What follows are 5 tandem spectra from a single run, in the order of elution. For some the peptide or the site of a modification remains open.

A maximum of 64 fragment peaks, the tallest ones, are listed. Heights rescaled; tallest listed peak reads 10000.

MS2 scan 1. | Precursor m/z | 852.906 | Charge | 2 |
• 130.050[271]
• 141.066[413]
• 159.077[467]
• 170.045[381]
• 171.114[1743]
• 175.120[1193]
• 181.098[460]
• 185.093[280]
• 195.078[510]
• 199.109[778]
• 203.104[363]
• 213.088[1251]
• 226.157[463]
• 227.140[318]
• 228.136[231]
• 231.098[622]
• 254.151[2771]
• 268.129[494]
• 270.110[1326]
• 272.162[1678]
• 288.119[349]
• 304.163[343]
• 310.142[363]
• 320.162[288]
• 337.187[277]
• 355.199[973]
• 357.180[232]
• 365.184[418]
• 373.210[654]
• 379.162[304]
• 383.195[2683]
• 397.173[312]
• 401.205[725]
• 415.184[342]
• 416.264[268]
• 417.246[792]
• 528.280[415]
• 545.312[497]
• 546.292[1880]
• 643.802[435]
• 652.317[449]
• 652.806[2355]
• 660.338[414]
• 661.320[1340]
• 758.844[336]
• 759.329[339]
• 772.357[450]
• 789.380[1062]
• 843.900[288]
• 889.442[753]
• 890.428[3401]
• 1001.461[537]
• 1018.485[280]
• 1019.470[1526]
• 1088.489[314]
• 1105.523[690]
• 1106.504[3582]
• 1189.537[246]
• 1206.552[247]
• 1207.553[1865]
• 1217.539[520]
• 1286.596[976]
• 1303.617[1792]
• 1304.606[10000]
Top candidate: LGTEPTSETQDELQ[Deamidated]R, high, 99%
Modifications: deamidation on Q14
Backbone bonds with an ion: 13 of 14
Protein's organism: Homo sapiens
Stretches of unproven order: L1-G2
Annotation:
• 130.050[271] (none)
• 141.066[413] (internal GT-H2O)
• 159.077[467] (internal GT)
• 170.045[381] (none)
• 171.114[1743] (b2)
• 175.120[1193] (y1)
• 181.098[460] (internal PT-H2O)
• 185.093[280] (none)
• 195.078[510] (none)
• 199.109[778] (internal PT)
• 203.104[363] (internal TE-CO)
• 213.088[1251] (internal TE-H2O)
• 226.157[463] (none)
• 227.140[318] (none)
• 228.136[231] (none)
• 231.098[622] (internal TE)
• 254.151[2771] (b3-H2O)
• 268.129[494] (none)
• 270.110[1326] (internal GTE-H2O)
• 272.162[1678] (b3)
• 288.119[349] (internal GTE)
• 304.163[343] (y2)
• 310.142[363] (none)
• 320.162[288] (none)
• 337.187[277] (none)
• 355.199[973] (none)
• 357.180[232] (none)
• 365.184[418] (none)
• 373.210[654] (a4)
• 379.162[304] (none)
• 383.195[2683] (b4-H2O)
• 397.173[312] (none)
• 401.205[725] (b4)
• 415.184[342] (internal EPTS)
• 416.264[268] (none)
• 417.246[792] (y3)
• 528.280[415] (y4-H2O)
• 545.312[497] (none)
• 546.292[1880] (y4)
• 643.802[435] (y11-H2O++)
• 652.317[449] (none)
• 652.806[2355] (y11++)
• 660.338[414] (none)
• 661.320[1340] (y5)
• 758.844[336] (y13-H2O++)
• 759.329[339] (none)
• 772.357[450] (y6-NH3)
• 789.380[1062] (y6)
• 843.900[288] (prec-H2O++)
• 889.442[753] (none)
• 890.428[3401] (y7)
• 1001.461[537] (y8-H2O)
• 1018.485[280] (none)
• 1019.470[1526] (y8)
• 1088.489[314] (y9-H2O)
• 1105.523[690] (none)
• 1106.504[3582] (y9)
• 1189.537[246] (y10-H2O)
• 1206.552[247] (none)
• 1207.553[1865] (y10)
• 1217.539[520] (none)
• 1286.596[976] (y11-H2O)
• 1303.617[1792] (none)
• 1304.606[10000] (y11)

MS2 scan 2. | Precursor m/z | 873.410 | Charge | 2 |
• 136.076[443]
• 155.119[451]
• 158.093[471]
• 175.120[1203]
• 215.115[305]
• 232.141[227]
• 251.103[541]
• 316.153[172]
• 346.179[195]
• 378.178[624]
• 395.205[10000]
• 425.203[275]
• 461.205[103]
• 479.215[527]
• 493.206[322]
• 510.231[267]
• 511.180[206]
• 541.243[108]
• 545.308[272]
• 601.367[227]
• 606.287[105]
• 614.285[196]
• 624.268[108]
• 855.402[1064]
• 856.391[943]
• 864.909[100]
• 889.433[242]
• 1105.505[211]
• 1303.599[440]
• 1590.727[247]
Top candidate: [Acetyl]-LGTEPTSETQDELQR, fairly high, 90%
Modifications: acetylation on the N-terminus
Backbone bonds with an ion: 6 of 14
Protein's organism: Homo sapiens
Stretches of unproven order: G2-E4, P5-T6, S7-E8, T9-D11, E12-Q14
Annotation:
• 136.076[443] (none)
• 155.119[451] (none)
• 158.093[471] (y1-NH3)
• 175.120[1203] (y1)
• 215.115[305] (none)
• 232.141[227] (none)
• 251.103[541] (none)
• 316.153[172] (none)
• 346.179[195] (none)
• 378.178[624] (none)
• 395.205[10000] (none)
• 425.203[275] (b4-H2O)
• 461.205[103] (none)
• 479.215[527] (none)
• 493.206[322] (none)
• 510.231[267] (none)
• 511.180[206] (none)
• 541.243[108] (none)
• 545.308[272] (y4)
• 601.367[227] (none)
• 606.287[105] (none)
• 614.285[196] (none)
• 624.268[108] (none)
• 855.402[1064] (none)
• 856.391[943] (none)
• 864.909[100] (prec-NH3++)
• 889.433[242] (y7)
• 1105.505[211] (y9)
• 1303.599[440] (y11)
• 1590.727[247] (y14)

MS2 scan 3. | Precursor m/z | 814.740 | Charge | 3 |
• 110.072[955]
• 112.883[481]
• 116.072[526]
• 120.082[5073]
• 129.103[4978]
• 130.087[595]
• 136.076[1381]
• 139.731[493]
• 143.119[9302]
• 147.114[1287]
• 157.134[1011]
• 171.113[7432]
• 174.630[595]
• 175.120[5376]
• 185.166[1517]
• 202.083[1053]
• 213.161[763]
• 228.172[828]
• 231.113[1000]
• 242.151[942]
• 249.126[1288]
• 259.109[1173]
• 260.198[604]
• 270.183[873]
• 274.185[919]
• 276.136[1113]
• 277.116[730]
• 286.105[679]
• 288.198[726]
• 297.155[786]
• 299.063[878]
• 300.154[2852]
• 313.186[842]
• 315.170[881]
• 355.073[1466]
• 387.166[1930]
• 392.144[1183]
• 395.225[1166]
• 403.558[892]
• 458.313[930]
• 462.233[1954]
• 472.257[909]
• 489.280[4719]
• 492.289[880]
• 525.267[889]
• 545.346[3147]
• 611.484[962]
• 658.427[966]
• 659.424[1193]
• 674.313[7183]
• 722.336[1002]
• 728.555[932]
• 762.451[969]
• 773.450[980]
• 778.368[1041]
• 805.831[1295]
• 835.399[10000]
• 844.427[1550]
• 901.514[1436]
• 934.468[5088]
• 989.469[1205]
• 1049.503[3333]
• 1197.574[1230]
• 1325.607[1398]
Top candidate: GLEFQISNVKFEDVGGNDMTLK with an M+1 precursor, medium, 80% or GLEFQ[Deamidated]ISNVKFEDVGGNDMTLK, very low, 5%
Protein's organism: Homo sapiens
Annotation (first sequence):
• 110.072[955] (none)
• 112.883[481] (none)
• 116.072[526] (none)
• 120.082[5073] (immonium F)
• 129.103[4978] (y1-H2O)
• 130.087[595] (y1-NH3)
• 136.076[1381] (none)
• 139.731[493] (none)
• 143.119[9302] (a2)
• 147.114[1287] (y1)
• 157.134[1011] (none)
• 171.113[7432] (b2)
• 174.630[595] (none)
• 175.120[5376] (none)
• 185.166[1517] (none)
• 202.083[1053] (internal SN)
• 213.161[763] (none)
• 228.172[828] (internal VK)
• 231.113[1000] (none)
• 242.151[942] (internal QI)
• 249.126[1288] (internal EF-CO)
• 259.109[1173] (internal EF-H2O)
• 260.198[604] (y2)
• 270.183[873] (none)
• 274.185[919] (none)
• 276.136[1113] (internal FQ)
• 277.116[730] (internal EF)
• 286.105[679] (none)
• 288.198[726] (none)
• 297.155[786] (internal ISN-H2O)
• 299.063[878] (none)
• 300.154[2852] (b3)
• 313.186[842] (none)
• 315.170[881] (internal ISN)
• 355.073[1466] (none)
• 387.166[1930] (none)
• 392.144[1183] (internal FED)
• 395.225[1166] (none)
• 403.558[892] (none)
• 458.313[930] (none)
• 462.233[1954] (none)
• 472.257[909] (none)
• 489.280[4719] (internal NVKF)
• 492.289[880] (y4)
• 525.267[889] (none)
• 545.346[3147] (none)
• 611.484[962] (none)
• 658.427[966] (none)
• 659.424[1193] (none)
• 674.313[7183] (none)
• 722.336[1002] (none)
• 728.555[932] (none)
• 762.451[969] (none)
• 773.450[980] (none)
• 778.368[1041] (y7)
• 805.831[1295] (none)
• 835.399[10000] (y8)
• 844.427[1550] (none)
• 901.514[1436] (none)
• 934.468[5088] (y9)
• 989.469[1205] (none)
• 1049.503[3333] (y10)
• 1197.574[1230] (none)
• 1325.607[1398] (y12)

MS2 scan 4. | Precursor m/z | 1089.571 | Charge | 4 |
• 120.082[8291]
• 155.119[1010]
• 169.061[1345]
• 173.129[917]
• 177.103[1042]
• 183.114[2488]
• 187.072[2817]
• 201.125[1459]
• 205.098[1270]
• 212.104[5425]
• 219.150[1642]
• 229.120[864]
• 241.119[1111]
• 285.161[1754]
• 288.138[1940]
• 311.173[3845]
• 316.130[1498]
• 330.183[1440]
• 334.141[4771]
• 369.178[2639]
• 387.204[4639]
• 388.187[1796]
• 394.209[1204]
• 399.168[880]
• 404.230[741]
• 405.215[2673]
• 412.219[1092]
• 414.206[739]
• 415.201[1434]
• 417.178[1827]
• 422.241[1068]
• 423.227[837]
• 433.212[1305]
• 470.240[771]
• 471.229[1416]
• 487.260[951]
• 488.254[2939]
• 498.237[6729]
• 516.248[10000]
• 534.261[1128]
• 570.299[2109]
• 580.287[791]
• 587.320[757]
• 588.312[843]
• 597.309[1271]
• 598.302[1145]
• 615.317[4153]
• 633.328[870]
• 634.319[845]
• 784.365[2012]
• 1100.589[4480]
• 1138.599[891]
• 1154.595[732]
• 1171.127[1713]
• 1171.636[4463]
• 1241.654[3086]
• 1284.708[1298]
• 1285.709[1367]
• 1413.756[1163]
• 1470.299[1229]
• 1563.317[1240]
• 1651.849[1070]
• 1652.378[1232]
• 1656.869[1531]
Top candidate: EGFVTVPNVTWADIGALEDIREELTMAILAPVRNPDQFK, fairly high, 90%
Modifications: none
Backbone bonds with an ion: 14 of 38
Protein's organism: Homo sapiens
Stretches of unproven order: E1-G2, P7-W11, A12-D13, G15-D19, I20-I28, P31-N34, P35-D36, Q37-K39
Annotation:
• 120.082[8291] (immonium F)
• 155.119[1010] (none)
• 169.061[1345] (b2-H2O)
• 173.129[917] (internal VT-CO)
• 177.103[1042] (internal GF-CO)
• 183.114[2488] (internal VT-H2O)
• 187.072[2817] (b2)
• 201.125[1459] (internal VT)
• 205.098[1270] (internal GF)
• 212.104[5425] (internal PN)
• 219.150[1642] (none)
• 229.120[864] (internal DI)
• 241.119[1111] (none)
• 285.161[1754] (none)
• 288.138[1940] (internal TW)
• 311.173[3845] (internal VPN)
• 316.130[1498] (b3-H2O)
• 330.183[1440] (none)
• 334.141[4771] (b3)
• 369.178[2639] (none)
• 387.204[4639] (internal VTW)
• 388.187[1796] (none)
• 394.209[1204] (none)
• 399.168[880] (none)
• 404.230[741] (y3-H2O)
• 405.215[2673] (y3-NH3)
• 412.219[1092] (internal TVPN)
• 414.206[739] (none)
• 415.201[1434] (b4-H2O)
• 417.178[1827] (none)
• 422.241[1068] (y3)
• 423.227[837] (none)
• 433.212[1305] (b4)
• 470.240[771] (none)
• 471.229[1416] (none)
• 487.260[951] (none)
• 488.254[2939] (none)
• 498.237[6729] (none)
• 516.248[10000] (b5-H2O)
• 534.261[1128] (b5)
• 570.299[2109] (none)
• 580.287[791] (none)
• 587.320[757] (none)
• 588.312[843] (none)
• 597.309[1271] (none)
• 598.302[1145] (internal PNVTW)
• 615.317[4153] (b6-H2O)
• 633.328[870] (b6)
• 634.319[845] (y5)
• 784.365[2012] (none)
• 1100.589[4480] (y9)
• 1138.599[891] (none)
• 1154.595[732] (y10-NH3)
• 1171.127[1713] (y20++)
• 1171.636[4463] (y10)
• 1241.654[3086] (y33+++)
• 1284.708[1298] (y11)
• 1285.709[1367] (y11 13C)
• 1413.756[1163] (y25++)
• 1470.299[1229] (y26++)
• 1563.317[1240] (y28++)
• 1651.849[1070] (none)
• 1652.378[1232] (none)
• 1656.869[1531] (none)

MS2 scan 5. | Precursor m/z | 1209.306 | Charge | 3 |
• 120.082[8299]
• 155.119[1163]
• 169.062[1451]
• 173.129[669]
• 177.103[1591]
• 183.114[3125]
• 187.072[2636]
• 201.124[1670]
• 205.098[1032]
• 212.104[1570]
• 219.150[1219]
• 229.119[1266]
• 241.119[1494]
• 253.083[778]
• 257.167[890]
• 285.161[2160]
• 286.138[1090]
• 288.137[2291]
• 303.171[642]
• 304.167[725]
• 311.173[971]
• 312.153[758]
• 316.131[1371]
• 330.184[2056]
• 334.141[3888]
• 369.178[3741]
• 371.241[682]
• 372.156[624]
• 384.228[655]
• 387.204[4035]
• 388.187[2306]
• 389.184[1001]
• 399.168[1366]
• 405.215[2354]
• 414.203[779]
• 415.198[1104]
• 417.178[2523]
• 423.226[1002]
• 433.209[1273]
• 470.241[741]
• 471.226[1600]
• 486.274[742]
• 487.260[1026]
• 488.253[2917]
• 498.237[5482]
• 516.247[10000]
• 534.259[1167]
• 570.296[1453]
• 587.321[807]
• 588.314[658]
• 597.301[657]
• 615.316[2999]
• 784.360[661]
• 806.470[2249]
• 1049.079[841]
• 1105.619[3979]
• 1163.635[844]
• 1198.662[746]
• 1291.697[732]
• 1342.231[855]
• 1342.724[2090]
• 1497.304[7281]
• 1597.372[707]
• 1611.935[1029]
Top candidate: EGFVTVPNVTWADIGALEDIREELTMAILAPVR, fairly high, 90%
Modifications: none
Backbone bonds with an ion: 12 of 32
Protein's organism: Homo sapiens
Stretches of unproven order: E1-G2, P7-V9, A12-D13, G15-D19, I20-A30, P31-R33
Annotation:
• 120.082[8299] (immonium F)
• 155.119[1163] (none)
• 169.062[1451] (b2-H2O)
• 173.129[669] (internal VT-CO)
• 177.103[1591] (internal GF-CO)
• 183.114[3125] (internal VT-H2O)
• 187.072[2636] (b2)
• 201.124[1670] (internal VT)
• 205.098[1032] (internal GF)
• 212.104[1570] (internal PN)
• 219.150[1219] (none)
• 229.119[1266] (internal DI)
• 241.119[1494] (none)
• 253.083[778] (none)
• 257.167[890] (y2-NH3)
• 285.161[2160] (none)
• 286.138[1090] (none)
• 288.137[2291] (internal TW)
• 303.171[642] (none)
• 304.167[725] (internal GFV)
• 311.173[971] (internal VPN)
• 312.153[758] (none)
• 316.131[1371] (b3-H2O)
• 330.184[2056] (none)
• 334.141[3888] (b3)
• 369.178[3741] (none)
• 371.241[682] (y3)
• 372.156[624] (none)
• 384.228[655] (none)
• 387.204[4035] (internal VTW)
• 388.187[2306] (none)
• 389.184[1001] (none)
• 399.168[1366] (none)
• 405.215[2354] (a4)
• 414.203[779] (none)
• 415.198[1104] (b4-H2O)
• 417.178[2523] (none)
• 423.226[1002] (none)
• 433.209[1273] (b4)
• 470.241[741] (none)
• 471.226[1600] (none)
• 486.274[742] (none)
• 487.260[1026] (none)
• 488.253[2917] (none)
• 498.237[5482] (none)
• 516.247[10000] (b5-H2O)
• 534.259[1167] (b5)
• 570.296[1453] (none)
• 587.321[807] (none)
• 588.314[658] (none)
• 597.301[657] (none)
• 615.316[2999] (b6-H2O)
• 784.360[661] (none)
• 806.470[2249] (y14++)
• 1049.079[841] (y19++)
• 1105.619[3979] (y20++)
• 1163.635[844] (none)
• 1198.662[746] (y22++)
• 1291.697[732] (y23++)
• 1342.231[855] (y24++)
• 1342.724[2090] (y24++ 13C)
• 1497.304[7281] (y27++)
• 1597.372[707] (y29++)
• 1611.935[1029] (y14)

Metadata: The sample material stems from Homo sapiens. Proteins were digested with trypsin. Fragmented using HCD.